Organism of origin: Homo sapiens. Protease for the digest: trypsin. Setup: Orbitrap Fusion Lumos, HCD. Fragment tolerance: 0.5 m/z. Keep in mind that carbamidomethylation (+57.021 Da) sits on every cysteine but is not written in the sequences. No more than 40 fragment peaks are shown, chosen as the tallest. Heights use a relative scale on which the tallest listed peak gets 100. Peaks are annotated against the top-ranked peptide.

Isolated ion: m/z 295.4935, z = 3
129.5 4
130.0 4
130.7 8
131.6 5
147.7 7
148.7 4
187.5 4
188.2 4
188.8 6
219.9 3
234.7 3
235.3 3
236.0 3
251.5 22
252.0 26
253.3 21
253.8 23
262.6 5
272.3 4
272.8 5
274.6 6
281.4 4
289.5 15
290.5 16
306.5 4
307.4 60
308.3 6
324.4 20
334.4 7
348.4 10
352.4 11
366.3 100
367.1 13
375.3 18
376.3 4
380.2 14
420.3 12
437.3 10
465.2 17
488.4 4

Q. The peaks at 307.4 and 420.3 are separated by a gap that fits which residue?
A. Spacing 112.9 -> leucine or isoleucine (L/I), residue mass 113.1.

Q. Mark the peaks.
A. 307.4 y2, 420.3 y3, 366.3 b3, 465.2 b4, 367.1 b3 M+1

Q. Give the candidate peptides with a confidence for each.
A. IHDVLCK (90%)